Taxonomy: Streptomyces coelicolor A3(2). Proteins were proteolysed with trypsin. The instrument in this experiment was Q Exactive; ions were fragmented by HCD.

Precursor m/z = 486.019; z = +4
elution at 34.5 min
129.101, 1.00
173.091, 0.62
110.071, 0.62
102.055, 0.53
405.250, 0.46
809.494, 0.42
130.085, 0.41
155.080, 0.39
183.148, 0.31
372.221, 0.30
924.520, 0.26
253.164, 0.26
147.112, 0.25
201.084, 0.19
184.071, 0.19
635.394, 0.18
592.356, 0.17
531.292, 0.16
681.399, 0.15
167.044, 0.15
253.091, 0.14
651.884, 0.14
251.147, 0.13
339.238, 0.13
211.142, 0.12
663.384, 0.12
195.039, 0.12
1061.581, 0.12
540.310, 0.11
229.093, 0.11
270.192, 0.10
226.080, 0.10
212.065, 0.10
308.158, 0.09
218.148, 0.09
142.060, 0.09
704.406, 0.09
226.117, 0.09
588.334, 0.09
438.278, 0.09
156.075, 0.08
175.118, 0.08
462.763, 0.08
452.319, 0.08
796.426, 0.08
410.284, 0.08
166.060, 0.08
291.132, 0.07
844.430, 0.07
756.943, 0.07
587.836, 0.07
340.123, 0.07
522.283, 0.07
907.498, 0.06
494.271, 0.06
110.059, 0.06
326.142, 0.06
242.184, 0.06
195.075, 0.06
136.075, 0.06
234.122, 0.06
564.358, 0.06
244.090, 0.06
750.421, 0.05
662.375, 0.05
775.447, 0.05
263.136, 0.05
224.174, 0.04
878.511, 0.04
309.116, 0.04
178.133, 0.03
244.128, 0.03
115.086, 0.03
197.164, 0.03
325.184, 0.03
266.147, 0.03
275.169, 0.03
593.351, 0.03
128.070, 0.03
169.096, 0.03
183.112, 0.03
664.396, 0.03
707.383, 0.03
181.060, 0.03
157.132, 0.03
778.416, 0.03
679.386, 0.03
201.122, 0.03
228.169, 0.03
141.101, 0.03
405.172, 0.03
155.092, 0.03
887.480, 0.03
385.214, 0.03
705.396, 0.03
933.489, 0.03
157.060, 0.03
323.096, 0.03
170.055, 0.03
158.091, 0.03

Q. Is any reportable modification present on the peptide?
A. Yes. Present: deamidation on N10.

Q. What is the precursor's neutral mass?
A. 1940.047 Da, i.e. (m/z − 1.00728) × 4.

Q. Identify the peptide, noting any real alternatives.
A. AENNPLKIHN(+0.98)LRPAPGAK
Conf.: 99%

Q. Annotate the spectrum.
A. [(102.055, "imm. E"), (110.071, "imm. H"), (129.101, "y1-H2O"), (130.085, "y1-NH3"), (147.112, "y1"), (173.091, "a2"), (201.084, "b2"), (201.122, "y2-NH3"), (218.148, "y2"), (226.117, "int(APG)"), (266.147, "int(PAP)"), (275.169, "y3"), (325.184, "int(NPL)"), (326.142, "int(NNP)"), (339.238, "int(PLK)"), (372.221, "y4"), (385.214, "int(N(+0.98)LR)"), (405.250, "y8²⁺"), (438.278, "int(LRPA)"), (452.319, "int(PLKI)"), (462.763, "y9²⁺"), (494.271, "int(KIHN(+0.98))"), (531.292, "y10²⁺"), (540.310, "y6"), (587.836, "y11²⁺"), (588.334, "y11²⁺ 13C"), (651.884, "y12²⁺"), (679.386, "y7-NH3"), (704.406, "int(PLKIHN(+0.98))"), (756.943, "y14²⁺"), (809.494, "y8"), (907.498, "y9-NH3"), (924.520, "y9"), (1061.581, "y10")]

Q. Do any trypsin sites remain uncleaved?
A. 1 skipped, after K7.

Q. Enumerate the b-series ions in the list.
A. b2.